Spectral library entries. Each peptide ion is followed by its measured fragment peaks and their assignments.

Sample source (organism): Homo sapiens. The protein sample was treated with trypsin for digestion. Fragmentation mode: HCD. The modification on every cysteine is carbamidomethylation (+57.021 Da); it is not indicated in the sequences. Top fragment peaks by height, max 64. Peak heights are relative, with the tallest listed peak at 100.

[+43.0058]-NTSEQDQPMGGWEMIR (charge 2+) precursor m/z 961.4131
> [129.102,5]
> [136.076,4]
> [157.097,12]
> [158.056,4] "b1"
> [175.119,17] "y1"
> [216.098,4]
> [221.092,3]
> [237.091,10]
> [244.093,10]
> [254.150,4]
> [259.104,10] "b2"
> [288.203,6] "y2"
> [297.156,47]
> [304.130,10]
> [315.167,12]
> [322.139,3]
> [328.124,4] "b3-18"
> [357.140,5]
> [372.152,9] "int(QDQ)"
> [375.167,5]
> [396.224,18]
> [419.245,5] "y3"
> [440.221,3]
> [456.232,18]
> [457.168,10] "b4-18"
> [470.224,6]
> [475.181,3] "b4"
> [478.302,9]
> [502.281,3]
> [506.299,15]
> [512.252,11]
> [548.286,9] "y4"
> [588.226,4]
> [666.369,21]
> [689.273,12]
> [692.375,4]
> [700.253,3] "b6-18"
> [723.377,4]
> [732.339,10]
> [734.367,4] "y5"
> [737.414,4]
> [758.320,10]
> [760.317,10]
> [791.387,4] "y6"
> [848.406,12] "y7"
> [848.533,5]
> [880.548,20]
> [896.437,4]
> [919.565,13]
> [921.434,4]
> [936.426,5]
> [945.546,12]
> [984.427,4]
> [1076.502,100] "y9"
> [1094.541,4]
> [1113.489,3]
> [1171.422,3] "b11-17"
> [1187.550,4]
> [1204.558,9] "y10"
> [1234.066,4]
> [1319.581,15] "y11"
> [1447.639,6] "y12"
> [1527.672,12]
> [1571.758,4]
Certainty: 0.99

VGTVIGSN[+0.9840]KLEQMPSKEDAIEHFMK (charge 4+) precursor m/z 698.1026
> [201.124,16] "int(TV)"
> [212.140,21]
> [213.160,9] "int(VI)"
> [226.119,10]
> [240.134,87] "b3-18"
> [244.129,15] "int(N[+0.9840]K)"
> [249.159,14]
> [258.145,58] "b3"
> [277.155,20]
> [278.155,23] "y2"
> [311.208,61]
> [313.188,15] "int(PSK)"
> [329.219,20] "a4"
> [339.203,43] "b4-18"
> [353.219,11] "int(KLE-18)"
> [357.214,23] "b4"
> [371.230,14] "int(KLE)"
> [425.221,19] "y3"
> [442.303,10]
> [452.287,13] "b5-18"
> [501.269,10]
> [502.247,60]
> [502.749,63]
> [562.281,23] "y4"
> [668.830,9]
> [687.677,13] "y17^3"
> [691.326,20] "y5"
> [693.602,9] "precursor-18^4"
> [693.851,17] "precursor-17^4"
> [716.350,46] "y12^2"
> [726.021,15] "y18^3"
> [726.352,25] "y18^3 13C"
> [755.029,13] "y19^3"
> [755.364,22] "y19^3 13C"
> [758.368,11]
> [768.034,24]
> [774.039,91] "y20^3"
> [781.875,11] "y13^2"
> [782.370,13] "y13^2 13C"
> [804.407,15] "y6"
> [805.729,25]
> [811.734,100] "y21^3"
> [837.396,9] "y14-17^2"
> [844.760,13] "y22^3"
> [871.436,10]
> [875.446,22] "y7"
> [878.773,13]
> [889.411,16]
> [891.435,12]
> [897.446,21] "y24^3"
> [906.432,18]
> [910.420,13] "y15^2"
> [966.963,35] "y16^2"
> [967.467,45] "y16^2 13C"
> [990.472,21] "y8"
> [1002.491,10]
> [1003.487,31]
> [1031.013,13] "y17^2"
> [1088.523,16] "y18^2"
> [1119.519,22] "y9"
> [1132.040,9] "y19^2"
> [1160.554,31] "y20^2"
> [1217.097,9] "y21^2"
> [1431.696,25] "y12"
Certainty: 0.98

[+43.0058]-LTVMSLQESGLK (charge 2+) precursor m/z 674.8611
> [101.071,5] "imm(Q)"
> [120.081,6]
> [129.102,44] "a1"
> [136.076,15]
> [147.113,12] "y1"
> [155.082,6]
> [155.127,12]
> [157.097,43] "b1"
> [159.092,59]
> [173.056,12]
> [173.129,18] "int(TV-28)"
> [187.144,6]
> [197.129,11]
> [200.104,5]
> [201.124,11] "int(TV)"
> [211.144,5]
> [226.082,10]
> [227.103,5]
> [228.135,12]
> [240.134,57] "b2-18"
> [242.160,10]
> [254.196,18]
> [256.166,12]
> [258.145,44] "b2"
> [268.139,45]
> [283.104,16]
> [285.165,29]
> [287.099,10]
> [292.130,30]
> [296.197,5]
> [311.208,12]
> [317.219,11] "y3"
> [329.218,12] "a3"
> [339.203,69] "b3-18"
> [357.178,18]
> [357.213,45] "b3"
> [365.228,7]
> [371.278,11]
> [383.238,20]
> [384.711,5]
> [404.250,16] "y4"
> [421.172,44]
> [424.162,12]
> [428.215,15]
> [441.188,38]
> [469.184,39]
> [492.247,7]
> [520.242,24]
> [533.293,11] "y5"
> [557.275,10] "b5-18"
> [558.279,14]
> [582.264,5]
> [661.352,19] "y6"
> [751.387,5]
> [768.418,89]
> [774.439,20] "y7"
> [832.366,6]
> [861.467,74] "y8"
> [881.498,14]
> [953.507,14]
> [992.508,100] "y9"
> [1091.575,22] "y10"
> [1192.630,27] "y11"
> [1252.531,6]
Certainty: 0.99

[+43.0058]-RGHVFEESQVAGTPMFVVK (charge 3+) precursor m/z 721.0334
> [175.119,48]
> [201.123,14]
> [216.098,29] "int(SQ)"
> [219.149,55]
> [228.135,19] "int(QV)"
> [229.100,22] "int(PM)"
> [246.181,13] "y2"
> [247.141,27]
> [271.177,14]
> [277.118,19] "int(FE)"
> [287.135,33]
> [299.171,32] "int(QVA)"
> [306.671,11]
> [310.177,12]
> [320.670,20] "b5^2"
> [327.130,13]
> [339.238,11]
> [345.250,17] "y3"
> [376.168,46] "int(PMF)"
> [385.190,58] "b6^2"
> [394.195,38] "b3"
> [406.163,14] "int(FEE)"
> [418.245,23]
> [434.204,20]
> [435.711,15]
> [441.206,11]
> [447.244,13]
> [449.712,85] "b7^2"
> [465.267,23]
> [475.238,38] "int(PMFV)"
> [484.223,54] "b8-18^2"
> [492.318,15] "y4"
> [492.736,22]
> [493.272,63]
> [493.733,20]
> [501.741,42]
> [548.250,33] "b9-18^2"
> [557.255,44] "b9^2"
> [574.305,19] "int(PMFVV)"
> [587.263,15]
> [615.295,12]
> [640.332,40] "b5"
> [678.399,100]
> [685.460,31]
> [686.335,16]
> [704.377,67]
> [752.354,12] "b6-17"
> [756.502,11]
> [769.375,26] "b6"
> [785.402,11]
> [878.481,41] "y8"
> [881.391,13] "b7-17"
> [898.420,19] "b7"
> [949.518,65] "y9"
> [950.535,29]
> [967.434,19] "b8-18"
> [968.433,21] "b8-18 13C"
> [985.452,23] "b8"
> [1048.593,24] "y10"
> [1096.484,18] "b9-17"
> [1113.509,21] "b9"
> [1115.650,16]
> [1116.635,13]
> [1358.757,17]
Certainty: 0.99